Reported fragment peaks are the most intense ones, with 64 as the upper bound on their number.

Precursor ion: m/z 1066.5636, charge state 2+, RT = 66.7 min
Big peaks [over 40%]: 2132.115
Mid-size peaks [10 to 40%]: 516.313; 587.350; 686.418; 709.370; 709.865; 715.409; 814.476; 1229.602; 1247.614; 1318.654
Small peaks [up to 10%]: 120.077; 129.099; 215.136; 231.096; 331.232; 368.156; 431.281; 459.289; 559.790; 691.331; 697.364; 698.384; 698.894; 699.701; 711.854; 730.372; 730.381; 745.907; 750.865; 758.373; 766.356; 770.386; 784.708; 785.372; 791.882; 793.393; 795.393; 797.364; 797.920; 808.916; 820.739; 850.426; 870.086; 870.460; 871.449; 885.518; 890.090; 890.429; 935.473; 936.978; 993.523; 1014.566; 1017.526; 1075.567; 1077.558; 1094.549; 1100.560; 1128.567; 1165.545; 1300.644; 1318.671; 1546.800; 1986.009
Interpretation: ELGIKDDVFTEAVQAGGAALK (confidence 99%)
Mods: none; Molecular formula: C94H154N24O32; Calculated monoisotopic mass: 2131.1161 Da; Error: -1.6 ppm; Bonds covered: 12 of 20; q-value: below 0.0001; Protein: Beta-hydroxyacid dehydrogenase (CPM_1841, A0A1N5WPM4); Position in protein: 190-210; Species: Cuniculiplasma divulgatum; Precursor neutral mass: 2131.113 Da; Residues the ladder does not order: E1-V8, G17-A18
Peaks accounted for:
- y3, 331.232
- y5, 459.289
- y6, 516.313
- y7, 587.350
- y8, 715.409
- y9, 814.476
- y10, 885.518
- y11, 1014.566
- b8, 870.460
- b9, 1017.526
- b10²⁺, 559.790
- b11, 1247.614
- b12, 1318.654
- b13²⁺, 709.370
- b15²⁺, 808.916
- b19²⁺, 936.978
- b20, 1986.009
- b20²⁺, 993.523
- y8-NH3, 698.384
- y15-NH3²⁺, 730.372
- b10-H2O, 1100.560
- b11-H2O, 1229.602
- b12-H2O, 1300.644
- a2, 215.136
- parent, 2132.115
- internal TE, 231.096
- b13²⁺ 13C, 709.865

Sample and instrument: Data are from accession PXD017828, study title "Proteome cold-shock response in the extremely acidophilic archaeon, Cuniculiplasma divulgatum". Origin (species): Cuniculiplasma divulgatum. Experimental condition: strain: S5 (JCM 30642T); material: cells; medium: modified DSMZ medium 88. Proteolysis: trypsin.